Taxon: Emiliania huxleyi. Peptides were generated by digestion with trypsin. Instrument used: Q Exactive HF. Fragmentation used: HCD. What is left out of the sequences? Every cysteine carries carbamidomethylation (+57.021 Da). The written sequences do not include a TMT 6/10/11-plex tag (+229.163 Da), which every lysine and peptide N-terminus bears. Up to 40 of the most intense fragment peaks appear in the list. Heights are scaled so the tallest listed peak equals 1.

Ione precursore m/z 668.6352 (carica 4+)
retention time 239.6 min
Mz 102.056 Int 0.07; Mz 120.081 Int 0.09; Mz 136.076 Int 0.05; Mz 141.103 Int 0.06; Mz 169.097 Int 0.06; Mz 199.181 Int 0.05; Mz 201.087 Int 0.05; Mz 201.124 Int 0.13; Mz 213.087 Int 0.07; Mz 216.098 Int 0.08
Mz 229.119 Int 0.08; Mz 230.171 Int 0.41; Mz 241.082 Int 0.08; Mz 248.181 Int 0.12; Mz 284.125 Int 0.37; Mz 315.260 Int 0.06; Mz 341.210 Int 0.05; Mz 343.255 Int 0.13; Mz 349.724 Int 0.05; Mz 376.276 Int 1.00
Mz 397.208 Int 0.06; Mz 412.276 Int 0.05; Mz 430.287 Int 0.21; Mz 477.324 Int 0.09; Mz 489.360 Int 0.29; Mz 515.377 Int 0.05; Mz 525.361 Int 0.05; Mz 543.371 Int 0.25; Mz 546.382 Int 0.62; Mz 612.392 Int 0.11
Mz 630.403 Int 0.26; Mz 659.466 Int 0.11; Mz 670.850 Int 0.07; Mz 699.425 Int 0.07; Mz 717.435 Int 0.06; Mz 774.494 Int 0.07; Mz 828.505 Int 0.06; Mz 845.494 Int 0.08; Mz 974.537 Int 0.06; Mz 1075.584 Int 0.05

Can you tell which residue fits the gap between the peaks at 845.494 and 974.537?
Gap: 129.043 | Match: glutamate (E) | Residue mass: 129.043

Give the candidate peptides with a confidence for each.
1) ISLSSQETPADLAELLDLGIK	99%

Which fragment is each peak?
376.276 (y1), 489.360 (y2), 546.382 (y3), 659.466 (y4), 774.494 (y5), 343.255 (b1), 430.287 (b2), 543.371 (b3), 630.403 (b4), 717.435 (b5), 845.494 (b6), 974.537 (b7), 1075.584 (b8), 412.276 (b2-H2O), 525.361 (b3-H2O), 612.392 (b4-H2O), 699.425 (b5-H2O), 315.260 (a1), 515.377 (a3), 141.103 (int(PA-CO)), 169.097 (int(PA)), 201.087 (int(AE)), 201.124 (int(SL)), 216.098 (int(SQ)), 229.119 (int(DL)), 284.125 (int(PAD)), 397.208 (int(PADL)), 102.056 (E immonium), 230.171 (whole tag)